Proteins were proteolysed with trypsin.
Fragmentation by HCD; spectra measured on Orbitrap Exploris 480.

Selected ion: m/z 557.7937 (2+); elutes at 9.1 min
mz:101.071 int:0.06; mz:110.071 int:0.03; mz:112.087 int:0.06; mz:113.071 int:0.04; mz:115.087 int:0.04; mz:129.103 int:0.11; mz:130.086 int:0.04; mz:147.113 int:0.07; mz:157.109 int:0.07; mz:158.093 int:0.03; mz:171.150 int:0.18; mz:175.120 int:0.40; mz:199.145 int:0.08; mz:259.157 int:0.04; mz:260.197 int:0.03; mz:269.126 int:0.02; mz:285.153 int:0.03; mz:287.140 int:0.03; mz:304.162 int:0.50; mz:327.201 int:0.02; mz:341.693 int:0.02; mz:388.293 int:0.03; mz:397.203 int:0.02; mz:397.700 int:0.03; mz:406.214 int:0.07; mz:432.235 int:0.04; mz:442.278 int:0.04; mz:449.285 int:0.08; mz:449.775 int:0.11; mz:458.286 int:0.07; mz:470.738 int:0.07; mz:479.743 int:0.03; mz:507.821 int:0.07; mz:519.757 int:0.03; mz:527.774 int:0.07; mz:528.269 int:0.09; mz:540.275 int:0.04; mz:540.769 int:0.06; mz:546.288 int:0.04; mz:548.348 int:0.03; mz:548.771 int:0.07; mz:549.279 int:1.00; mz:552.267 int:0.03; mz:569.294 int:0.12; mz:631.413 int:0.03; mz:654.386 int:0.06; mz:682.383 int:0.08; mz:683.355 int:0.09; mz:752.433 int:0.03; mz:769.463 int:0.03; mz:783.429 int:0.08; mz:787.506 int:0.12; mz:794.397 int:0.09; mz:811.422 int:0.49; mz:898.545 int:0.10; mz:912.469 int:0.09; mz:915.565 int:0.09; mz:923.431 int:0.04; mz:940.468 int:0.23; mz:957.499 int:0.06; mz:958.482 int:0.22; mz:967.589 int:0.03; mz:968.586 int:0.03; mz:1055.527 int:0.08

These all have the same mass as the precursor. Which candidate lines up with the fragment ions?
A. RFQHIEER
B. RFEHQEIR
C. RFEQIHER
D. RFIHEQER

A (RFQHIEER). A count of matched b and y ions gives 15 for A, 7 for B, 8 for C and 9 for D.

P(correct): 0.99
Fragment annotation: 549.279 (p-NH3 2+), 304.162 (y2), 811.422 (b6), 175.120 (y1), 940.468 (b7), 958.482 (y7), 569.294 (b4), 912.469 (a7), 528.269 (y4-H2O), 683.355 (y5), 794.397 (b6-NH3), 783.429 (a6), 682.383 (b5), 406.214 (b6 2+), 157.109 (y1-H2O), 470.738 (b7 2+), 654.386 (a5), 112.087 (Imm-R-NH3), 101.071 (Imm-Q), 923.431 (b7-NH3), 546.288 (y4), 432.235 (b3), 158.093 (y1-NH3), 285.153 (b4 2+), 552.267 (b4-NH3), 287.140 (y2-NH3), 110.071 (Imm-H), 479.743 (y7 2+), 397.700 (b6-NH3 2+), 397.203 (b6-H2O 2+), 341.693 (b5 2+)
Probable co-eluting peptide: VVQGVKDKLK, 2+, precursor 557.36. Ions: 147.113 (y1), 199.145 (b2), 260.197 (y2), 327.201 (b3), 388.293 (y3), 631.413 (y5), 787.506 (y7), 915.565 (y8)